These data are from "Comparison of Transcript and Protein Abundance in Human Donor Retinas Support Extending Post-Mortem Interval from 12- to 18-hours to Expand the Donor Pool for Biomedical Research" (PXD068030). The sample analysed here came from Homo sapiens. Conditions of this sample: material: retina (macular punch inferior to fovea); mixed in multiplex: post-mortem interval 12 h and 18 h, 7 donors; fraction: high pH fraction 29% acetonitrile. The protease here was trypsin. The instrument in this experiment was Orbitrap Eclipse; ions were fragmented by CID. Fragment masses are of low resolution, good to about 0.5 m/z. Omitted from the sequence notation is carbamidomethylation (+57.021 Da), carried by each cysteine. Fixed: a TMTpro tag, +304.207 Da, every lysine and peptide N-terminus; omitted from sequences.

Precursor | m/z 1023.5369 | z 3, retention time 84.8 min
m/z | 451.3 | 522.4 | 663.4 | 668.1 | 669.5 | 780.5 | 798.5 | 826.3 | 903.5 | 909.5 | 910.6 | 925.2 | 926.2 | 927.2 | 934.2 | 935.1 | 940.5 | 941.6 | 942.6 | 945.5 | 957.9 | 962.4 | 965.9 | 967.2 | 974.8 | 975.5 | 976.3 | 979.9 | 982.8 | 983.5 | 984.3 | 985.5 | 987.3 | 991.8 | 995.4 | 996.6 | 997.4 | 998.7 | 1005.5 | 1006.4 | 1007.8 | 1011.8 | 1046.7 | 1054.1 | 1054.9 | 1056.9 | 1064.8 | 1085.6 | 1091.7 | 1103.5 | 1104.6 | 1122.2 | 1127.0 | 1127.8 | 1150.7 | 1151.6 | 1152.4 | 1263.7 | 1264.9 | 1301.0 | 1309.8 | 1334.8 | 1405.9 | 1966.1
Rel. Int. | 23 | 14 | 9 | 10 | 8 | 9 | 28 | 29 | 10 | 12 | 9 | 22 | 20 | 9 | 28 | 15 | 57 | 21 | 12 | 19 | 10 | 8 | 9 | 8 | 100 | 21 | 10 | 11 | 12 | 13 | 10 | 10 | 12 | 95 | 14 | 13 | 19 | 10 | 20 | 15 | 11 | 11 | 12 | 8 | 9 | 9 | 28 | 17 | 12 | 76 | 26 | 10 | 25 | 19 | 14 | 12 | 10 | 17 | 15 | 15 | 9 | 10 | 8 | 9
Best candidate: QTYSGVPIIAANMDTVGTFEM[+15.9949]AK
How sure: 0.99
Mods: oxidation on M21 | Calculated monoisotopic mass: 3067.5855 Da | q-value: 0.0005 | Organism: Homo sapiens | Neutral mass: 3067.589 Da | Residues whose order the peaks leave open: Q1-V6, P7-I8, N12-M13, D14-T15
Fragment ions: y1 (451.3), y2 (522.4), b10 2+ (668.1), y3 (669.5), y4-H2O (780.5), y4 (798.5), b13 2+ (826.3), y14 2+ (903.5), b15-H2O 2+ (925.2), b15 2+ (934.2), b6 (940.5), b6 iso1 (941.6), y5 (945.5), b16-H2O 2+ (974.8), b16 2+ (983.5), y6 (1046.7), y7-H2O (1085.6), y7 (1103.5), y7 iso1 (1104.6), b8 (1150.7), b8 iso1 (1151.6), b9 (1263.7), b22 2+ or y22-H2O 2+ (1309.8), b10 (1334.8), b11 (1405.9), b16 (1966.1)